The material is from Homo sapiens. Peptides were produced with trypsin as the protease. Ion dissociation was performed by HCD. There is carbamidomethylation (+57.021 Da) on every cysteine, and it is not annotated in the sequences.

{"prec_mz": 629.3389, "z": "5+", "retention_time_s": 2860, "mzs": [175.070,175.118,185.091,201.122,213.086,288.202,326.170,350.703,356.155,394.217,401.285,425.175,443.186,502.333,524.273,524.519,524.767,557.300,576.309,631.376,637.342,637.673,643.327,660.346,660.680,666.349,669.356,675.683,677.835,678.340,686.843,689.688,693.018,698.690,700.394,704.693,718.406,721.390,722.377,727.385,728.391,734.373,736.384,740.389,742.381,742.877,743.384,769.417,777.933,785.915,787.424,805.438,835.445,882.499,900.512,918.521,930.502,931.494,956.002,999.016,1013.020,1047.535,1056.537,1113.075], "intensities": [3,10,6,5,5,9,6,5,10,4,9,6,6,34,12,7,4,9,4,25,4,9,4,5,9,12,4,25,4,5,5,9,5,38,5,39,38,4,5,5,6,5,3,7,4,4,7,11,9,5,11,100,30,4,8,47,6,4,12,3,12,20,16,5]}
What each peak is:
y1 175.118
y2 288.202
y3 401.285
y4 502.333
y5 631.376
y6 718.406
y7 805.438
y8 918.521
y21+++ 769.417
b2 213.086
b3 326.170
b6 669.356
b7 740.389
b13++ 721.390
b14++ 785.915
b14+++ 524.273
b15++ 835.445
b15+++ 557.300
b18++ 956.002
b18+++ 637.673
b19++ 1013.020
b19+++ 675.683
b20++ 1056.537
b20+++ 704.693
b21++ 1113.075
b21+++ 742.381
y6-H2O 700.394
y6-H2O++ 350.703
y7-H2O 787.424
y7-H2O++ 394.217
y8-H2O 900.512
y14-H2O++ 728.391
b7-H2O 722.377
b20-H2O++ 1047.535
a2 185.091
int. SS 175.070
int. SL 201.122
int. PSGN 356.155
int. PSGNS 443.186
int. PLHEV 576.309
Leading candidate: DPLTNKAPEKPLHEVPSGNSLLSSETILR (confidence 99%)
PTMs: none
Chemical formula: C137H228N38O46
Mass error: -2.8 ppm
Explained intensity: 78%
Protein's organism: Homo sapiens